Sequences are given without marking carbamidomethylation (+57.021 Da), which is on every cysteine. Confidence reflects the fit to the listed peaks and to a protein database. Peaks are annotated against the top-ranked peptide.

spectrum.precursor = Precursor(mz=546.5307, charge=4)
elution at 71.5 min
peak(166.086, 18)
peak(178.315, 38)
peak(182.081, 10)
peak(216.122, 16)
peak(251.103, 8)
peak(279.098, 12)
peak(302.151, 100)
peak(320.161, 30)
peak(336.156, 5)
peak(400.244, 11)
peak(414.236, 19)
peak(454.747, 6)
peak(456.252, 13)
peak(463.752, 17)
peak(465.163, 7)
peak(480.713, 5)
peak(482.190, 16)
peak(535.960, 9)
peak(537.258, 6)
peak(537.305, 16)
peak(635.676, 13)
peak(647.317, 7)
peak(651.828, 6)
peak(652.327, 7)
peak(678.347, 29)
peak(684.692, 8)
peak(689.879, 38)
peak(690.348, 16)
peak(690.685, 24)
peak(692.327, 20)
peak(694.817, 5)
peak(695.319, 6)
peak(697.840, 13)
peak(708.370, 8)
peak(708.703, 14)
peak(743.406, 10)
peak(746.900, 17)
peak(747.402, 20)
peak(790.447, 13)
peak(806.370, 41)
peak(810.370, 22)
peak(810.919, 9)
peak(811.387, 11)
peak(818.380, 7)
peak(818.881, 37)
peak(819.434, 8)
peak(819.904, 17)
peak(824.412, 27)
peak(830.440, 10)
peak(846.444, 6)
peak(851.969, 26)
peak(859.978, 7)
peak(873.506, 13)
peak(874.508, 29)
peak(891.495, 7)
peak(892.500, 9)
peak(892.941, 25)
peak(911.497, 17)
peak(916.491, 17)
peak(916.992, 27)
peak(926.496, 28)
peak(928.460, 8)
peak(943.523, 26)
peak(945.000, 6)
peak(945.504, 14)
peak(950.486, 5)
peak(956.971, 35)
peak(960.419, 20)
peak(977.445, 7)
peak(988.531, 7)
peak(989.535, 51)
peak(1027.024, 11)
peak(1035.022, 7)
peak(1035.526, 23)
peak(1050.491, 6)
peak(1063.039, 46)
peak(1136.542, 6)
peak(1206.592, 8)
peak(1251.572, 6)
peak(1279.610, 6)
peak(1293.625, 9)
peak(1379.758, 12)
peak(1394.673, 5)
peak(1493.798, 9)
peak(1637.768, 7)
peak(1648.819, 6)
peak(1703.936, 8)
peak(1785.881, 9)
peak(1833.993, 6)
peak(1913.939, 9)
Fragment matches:
| m/z | ion |
|---|---|
| 806.370 | c7 |
| 689.879 | z13++ |
| 956.971 | c18++ |
| 824.412 | c15++ |
| 916.992 | z17++ M+1 |
| 851.969 | z16++ |
| 892.941 | c16++ |
| 690.685 | c19+++ M+1 |
| 747.402 | z14++ M+1 |
| 692.327 | c6 |
| 916.491 | z17++ |
| 746.900 | z14++ |
| 482.190 | c4 |
| 537.305 | z5 |
| 690.348 | c19+++ |
| 945.504 | z18++ M+1 |
| 790.447 | z8 |
| 697.840 | c12++ |
| 635.676 | y18+++ |
| 1379.758 | z13+H |
| 279.098 | b2 |
| 400.244 | z4 |
| 1293.625 | c11 |
| 1493.798 | z14+H |
| 892.500 | z9+H |
| 535.960 | y15+++ |
| 1206.592 | c10 |
| 251.103 | a2 |
| 1703.936 | z16+H |
| 684.692 | z19+++ |
| 928.460 | c17++ |
| 1035.022 | c19++ |
| 465.163 | b4 |
| 859.978 | y16++ |
| 647.317 | c11++ |
| 891.495 | z9 |
| 945.000 | z18++ |
| 1050.491 | c9 |
| 1394.673 | c12 |
ID: DYGEIPNFPRSTVPGHAGRL
Confidence in the match: 0.99
Formula: C97H147N29O29
Mass error: +0.8 ppm
Share of listed intensity explained: 41%
Bonds covered: 16 of 19
Protein: Purine nucleoside phosphorylase (PNP, P00491)
Observed mass: 2182.094 Da
Order not fixed by the main ion series: F8-P9, V13-G15

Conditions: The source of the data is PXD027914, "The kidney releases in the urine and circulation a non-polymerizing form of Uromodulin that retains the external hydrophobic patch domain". Taxonomy: Homo sapiens. Recorded for this sample: method: Orbitrap Fusion Lumos, chymotrypsin digest, EThcD. Peptides were generated by digestion with chymotrypsin. Spectra were acquired by EThcD fragmentation.